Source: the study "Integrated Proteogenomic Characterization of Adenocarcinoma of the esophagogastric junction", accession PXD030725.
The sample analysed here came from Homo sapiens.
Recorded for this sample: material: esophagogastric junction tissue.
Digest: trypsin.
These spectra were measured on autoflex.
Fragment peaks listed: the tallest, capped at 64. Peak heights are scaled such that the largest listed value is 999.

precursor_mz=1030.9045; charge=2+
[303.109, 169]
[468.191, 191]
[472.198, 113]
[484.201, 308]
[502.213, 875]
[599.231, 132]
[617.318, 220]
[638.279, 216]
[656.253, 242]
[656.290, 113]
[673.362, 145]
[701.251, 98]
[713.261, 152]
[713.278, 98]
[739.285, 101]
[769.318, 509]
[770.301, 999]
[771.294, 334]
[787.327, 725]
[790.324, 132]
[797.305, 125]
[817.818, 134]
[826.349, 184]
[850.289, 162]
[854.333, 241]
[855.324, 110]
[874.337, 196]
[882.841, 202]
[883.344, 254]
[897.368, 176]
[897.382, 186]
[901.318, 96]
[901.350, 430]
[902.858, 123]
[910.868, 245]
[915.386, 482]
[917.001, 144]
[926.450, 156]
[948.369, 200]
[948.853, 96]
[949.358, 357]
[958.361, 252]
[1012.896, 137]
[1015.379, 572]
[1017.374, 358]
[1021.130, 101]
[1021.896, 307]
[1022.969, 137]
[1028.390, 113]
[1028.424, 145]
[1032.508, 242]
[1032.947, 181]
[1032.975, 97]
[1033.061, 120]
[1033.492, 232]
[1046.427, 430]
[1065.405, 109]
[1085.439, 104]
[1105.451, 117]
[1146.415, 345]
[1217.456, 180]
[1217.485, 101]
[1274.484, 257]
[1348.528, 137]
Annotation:
303.11	int(GGMG)
468.19	y5
484.20	b4-H2O
502.21	b4
599.23	y6
638.28	b6-H2O
656.25	y7
656.29	b6
713.28	y8
769.32	b7-H2O
770.30	y9
787.33	b7
797.31	b17^2+
826.35	b8-H2O
854.33	b19^2+
874.34	b20-NH3^2+
882.84	b20^2+
883.34	b20^2+ 13C
897.38	b9-H2O
901.35	y10
915.39	b9
948.37	b21^2+
958.36	y11
1015.38	y12
1021.90	precursor-H2O^2+
1028.42	b10-H2O
1046.43	b10
1085.44	b11-H2O
1146.42	y13
1217.46	y14
1274.48	y15
1348.53	b14
Candidates, best first:
  EEKDPGMGAMGGMGGGMGGGMF [99%]
Precursor error: +0.7 ppm
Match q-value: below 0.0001
Source protein: 60 kDa heat shock protein, mitochondrial (HSPD1, P10809)
Residues: 552-573
Species: Homo sapiens
Neutral mass: 2059.794 Da
Stretches of unproven order: E1-D4, P5-G6